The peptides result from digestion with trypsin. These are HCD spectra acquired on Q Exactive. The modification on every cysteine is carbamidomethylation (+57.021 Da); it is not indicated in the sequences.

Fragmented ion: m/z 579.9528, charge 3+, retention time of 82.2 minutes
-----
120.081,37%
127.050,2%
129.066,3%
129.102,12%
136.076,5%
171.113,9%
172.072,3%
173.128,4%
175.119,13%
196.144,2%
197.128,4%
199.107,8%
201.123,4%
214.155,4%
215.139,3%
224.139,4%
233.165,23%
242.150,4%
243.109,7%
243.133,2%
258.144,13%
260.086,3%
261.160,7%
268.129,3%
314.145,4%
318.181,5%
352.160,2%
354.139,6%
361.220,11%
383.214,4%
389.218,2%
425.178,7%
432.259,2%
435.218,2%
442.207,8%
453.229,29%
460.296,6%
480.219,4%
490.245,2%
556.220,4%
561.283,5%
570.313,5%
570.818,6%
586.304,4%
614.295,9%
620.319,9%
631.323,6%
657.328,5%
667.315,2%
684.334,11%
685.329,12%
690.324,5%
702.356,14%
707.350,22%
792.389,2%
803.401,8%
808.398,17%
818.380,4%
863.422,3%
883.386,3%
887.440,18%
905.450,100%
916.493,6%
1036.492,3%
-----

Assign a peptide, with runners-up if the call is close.
FLGAAGNAMPTSCVSVR
Est. probability: 0.99

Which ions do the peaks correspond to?
ion	m/z
y1	175.119
y3	361.220
y5	620.319
y6	707.350
y7	808.398
y8	905.450
y8^2+	453.229
y9	1036.492
b2	261.160
b3	318.181
b4	389.218
b7	631.323
b8	702.356
y6-NH3	690.324
y8-H2O	887.440
b7-NH3	614.295
b8-NH3	685.329
a2	233.165
int GA	129.066
int LG	171.113
int GN	172.072
int PT	199.107
int LGA	242.150
int AGN	243.109
int AAGN	314.145
imm. F	120.081

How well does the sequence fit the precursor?
Using the theoretical m/z of 579.9519, one obtains an error of +1.6 ppm.

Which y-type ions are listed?
y1, y3, y5, y6, y7, y8 and y9.